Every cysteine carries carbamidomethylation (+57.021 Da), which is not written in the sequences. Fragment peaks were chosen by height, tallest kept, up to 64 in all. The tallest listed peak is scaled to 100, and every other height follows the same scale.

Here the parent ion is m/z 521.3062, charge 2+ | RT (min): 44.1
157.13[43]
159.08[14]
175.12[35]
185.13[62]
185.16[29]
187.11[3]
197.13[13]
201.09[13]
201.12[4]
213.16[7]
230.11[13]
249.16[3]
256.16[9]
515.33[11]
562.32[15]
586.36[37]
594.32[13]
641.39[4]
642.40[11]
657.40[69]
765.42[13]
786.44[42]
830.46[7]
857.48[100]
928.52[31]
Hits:
- LAAQ(deam)AANLLR (99%)
Modified residues: deamidation on Q4; Share of listed intensity explained: 75%; Bond coverage: 7 of 9; Precursor neutral mass: 1040.598 Da; Stretches of unproven order: N7-L9
Fragment ions: 857.48 is y_8+, 657.40 is y_6+, 185.13 is b_2+, 157.13 is a_2+, 786.44 is y_7+, 586.36 is y_5+, 175.12 is y_1+, 928.52 is y_9+, 201.09 is internal AQ(deam), 515.33 is y_4+, 256.16 is b_3+

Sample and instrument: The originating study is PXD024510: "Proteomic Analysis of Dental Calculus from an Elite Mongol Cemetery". Proteins were cut into peptides with trypsin. Run on Q Exactive.